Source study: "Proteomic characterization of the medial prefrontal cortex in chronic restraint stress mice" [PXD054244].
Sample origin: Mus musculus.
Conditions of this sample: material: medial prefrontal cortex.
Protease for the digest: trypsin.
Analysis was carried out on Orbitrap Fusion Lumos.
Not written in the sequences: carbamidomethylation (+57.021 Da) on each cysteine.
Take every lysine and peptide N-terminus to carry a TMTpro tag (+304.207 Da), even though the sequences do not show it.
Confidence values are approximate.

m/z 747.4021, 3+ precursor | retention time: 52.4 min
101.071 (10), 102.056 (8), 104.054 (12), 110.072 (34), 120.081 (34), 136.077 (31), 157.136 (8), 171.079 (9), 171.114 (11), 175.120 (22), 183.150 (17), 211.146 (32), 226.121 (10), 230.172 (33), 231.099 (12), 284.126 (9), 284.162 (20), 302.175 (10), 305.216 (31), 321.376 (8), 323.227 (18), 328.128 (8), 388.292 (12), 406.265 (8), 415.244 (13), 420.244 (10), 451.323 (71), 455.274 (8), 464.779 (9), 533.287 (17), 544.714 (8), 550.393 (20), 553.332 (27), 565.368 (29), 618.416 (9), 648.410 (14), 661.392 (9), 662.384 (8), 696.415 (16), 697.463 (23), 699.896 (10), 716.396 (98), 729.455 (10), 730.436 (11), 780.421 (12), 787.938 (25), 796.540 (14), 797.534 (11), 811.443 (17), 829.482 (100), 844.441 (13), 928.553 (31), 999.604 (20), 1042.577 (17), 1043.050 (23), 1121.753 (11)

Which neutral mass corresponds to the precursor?
2239.184 Da, where the mass equals 3 times (m/z − 1.00728).

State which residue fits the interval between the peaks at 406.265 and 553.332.
It works out to 147.067, which fits phenylalanine (F) (residue mass 147.068).

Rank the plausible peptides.
TFYLVAETEADMNK 99%

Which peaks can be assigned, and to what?
imm(E) 102.056, imm(M) 104.054, imm(F) 120.081, imm(Y) 136.077, int(VA) 171.114, int(ET) 231.099, intact tag 305.216, b1 406.265, y1 451.323, b2 553.332, y2 565.368, y3 696.415, b3 716.396, y4 811.443, b4 829.482, y12++ 844.441, b5 928.553, b6 999.604

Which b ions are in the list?
b1, b2, b3, b4, b5 and b6.

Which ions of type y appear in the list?
y1, y2, y3, y4 and y12.

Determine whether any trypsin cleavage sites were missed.
No missed cleavages.

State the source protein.
GRB2-associated-binding protein 2 (Gab2, Q9Z1S8), residues 96 to 109.